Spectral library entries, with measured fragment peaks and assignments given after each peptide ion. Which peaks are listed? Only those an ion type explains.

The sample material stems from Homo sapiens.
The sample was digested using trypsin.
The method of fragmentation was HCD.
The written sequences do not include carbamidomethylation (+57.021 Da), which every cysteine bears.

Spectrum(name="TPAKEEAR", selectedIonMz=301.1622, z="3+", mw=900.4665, ms2={504.241: (100, "y4"), 703.373: (78, "y6"), 267.480: (68, "y7^3"), 632.336: (59, "y5"), 352.190: (55, "y6^2"), 246.156: (54, "y2"), 175.119: (52, "y1"), 400.716: (32, "y7^2"), 141.102: (32, "PA-CO internal"), 375.198: (30, "y3"), 316.671: (28, "y5^2"), 169.097: (16, "PA internal"), 308.158: (15, "y5-NH3^2"), 200.139: (13, "AK internal"), 486.231: (12, "y4-H2O"), 343.185: (8, "y6-H2O^2"), 357.188: (7, "y3-H2O"), 171.113: (7, "a2"), 686.345: (5, "y6-NH3"), 615.310: (5, "y5-NH3"), 112.087: (5, "imm R-NH3"), 229.129: (5, "y2-NH3"), 329.182: (4, "AKE internal"), 157.108: (4, "y1-H2O"), 199.623: (4, "b4^2"), 297.192: (3, "PAK internal"), 343.678: (3, "y6-NH3^2")})
Probability correct: 99%

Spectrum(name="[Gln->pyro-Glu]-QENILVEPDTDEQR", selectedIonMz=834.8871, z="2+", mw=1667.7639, ms2={440.214: (100, "a4"), 468.209: (91, "b4"), 860.373: (84, "y7"), 355.125: (62, "b3"), 989.416: (56, "y8"), 581.293: (39, "b5"), 1088.485: (34, "y9"), 648.294: (22, "y5"), 680.358: (17, "b6"), 1201.572: (16, "y10"), 357.177: (16, "ENI internal"), 432.220: (13, "y3"), 175.119: (13, "y1"), 241.082: (10, "b2"), 101.071: (10, "imm Q"), 971.405: (9, "y8-H2O"), 303.177: (8, "y2")})
Probability correct: 99%